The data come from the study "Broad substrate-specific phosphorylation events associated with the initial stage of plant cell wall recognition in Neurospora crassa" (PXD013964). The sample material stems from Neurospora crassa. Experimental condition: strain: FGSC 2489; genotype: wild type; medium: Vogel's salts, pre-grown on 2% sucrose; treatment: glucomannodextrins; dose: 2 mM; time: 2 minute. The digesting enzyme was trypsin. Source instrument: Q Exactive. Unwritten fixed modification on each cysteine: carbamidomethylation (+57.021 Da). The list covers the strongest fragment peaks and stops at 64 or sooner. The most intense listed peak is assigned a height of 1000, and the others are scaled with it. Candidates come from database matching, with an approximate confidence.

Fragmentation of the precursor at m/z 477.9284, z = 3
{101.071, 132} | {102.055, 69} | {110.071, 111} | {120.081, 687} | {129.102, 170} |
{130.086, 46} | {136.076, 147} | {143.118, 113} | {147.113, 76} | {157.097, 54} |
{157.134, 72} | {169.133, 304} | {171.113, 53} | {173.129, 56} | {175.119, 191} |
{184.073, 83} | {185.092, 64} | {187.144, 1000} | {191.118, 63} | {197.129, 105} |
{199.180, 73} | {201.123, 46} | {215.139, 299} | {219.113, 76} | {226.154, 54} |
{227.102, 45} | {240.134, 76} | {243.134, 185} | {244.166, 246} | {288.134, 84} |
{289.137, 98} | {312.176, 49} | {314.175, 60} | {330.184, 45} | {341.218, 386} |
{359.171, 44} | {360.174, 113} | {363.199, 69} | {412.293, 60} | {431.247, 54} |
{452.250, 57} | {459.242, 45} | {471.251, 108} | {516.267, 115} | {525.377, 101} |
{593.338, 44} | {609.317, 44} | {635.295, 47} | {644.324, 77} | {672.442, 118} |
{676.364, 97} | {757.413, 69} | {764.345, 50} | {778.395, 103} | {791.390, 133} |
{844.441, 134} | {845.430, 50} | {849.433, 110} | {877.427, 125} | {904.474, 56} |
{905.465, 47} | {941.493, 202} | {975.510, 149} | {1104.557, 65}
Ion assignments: 147.11 y1 | 244.17 y2 | 341.22 y3 | 171.11 y3(2+) | 791.39 y7 | 904.47 y8 | 975.51 y9 | 1104.56 y10 | 609.32 y11(2+) | 215.14 b2 | 778.40 b7 | 849.43 b8 | 129.10 y1-H2O | 130.09 y1-NH3 | 226.15 y2-H2O | 452.25 y4-H2O | 197.13 b2-H2O | 187.14 a2 | 102.06 imm. E
Matches:
* TLLEAIDAIEPPK, carrying a sodium ion in place of a proton (+21.982 Da) at an undetermined site, 90%
Species: Neurospora crassa